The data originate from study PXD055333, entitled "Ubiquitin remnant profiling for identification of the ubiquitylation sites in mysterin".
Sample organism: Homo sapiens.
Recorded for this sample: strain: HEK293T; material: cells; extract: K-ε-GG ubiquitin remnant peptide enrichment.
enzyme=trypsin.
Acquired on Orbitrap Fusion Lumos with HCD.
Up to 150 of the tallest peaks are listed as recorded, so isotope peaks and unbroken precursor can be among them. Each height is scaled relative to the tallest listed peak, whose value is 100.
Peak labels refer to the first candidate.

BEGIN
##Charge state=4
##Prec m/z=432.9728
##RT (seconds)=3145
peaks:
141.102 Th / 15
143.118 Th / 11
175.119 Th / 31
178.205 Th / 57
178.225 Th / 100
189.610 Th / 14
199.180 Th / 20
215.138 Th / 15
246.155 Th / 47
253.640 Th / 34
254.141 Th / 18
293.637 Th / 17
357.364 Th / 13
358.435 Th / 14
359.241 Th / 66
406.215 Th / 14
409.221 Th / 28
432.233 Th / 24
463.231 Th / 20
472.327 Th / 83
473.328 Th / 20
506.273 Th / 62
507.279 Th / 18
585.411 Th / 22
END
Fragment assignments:
y4 506.273
y2 246.155
y4 2+ 253.640
y1 175.119
y3 409.221
b3 463.231
y4 2+ 13C 254.141
y4 13C 507.279
b2 406.215
Candidates:
#1 K(+114.04)YGLFKEENPYAR - highly likely, 95%
#2 KYGLFK(+114.04)EENPYAR - less likely, 5%
Same sequence; the site is what is uncertain.
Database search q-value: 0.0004; Taxon: Homo sapiens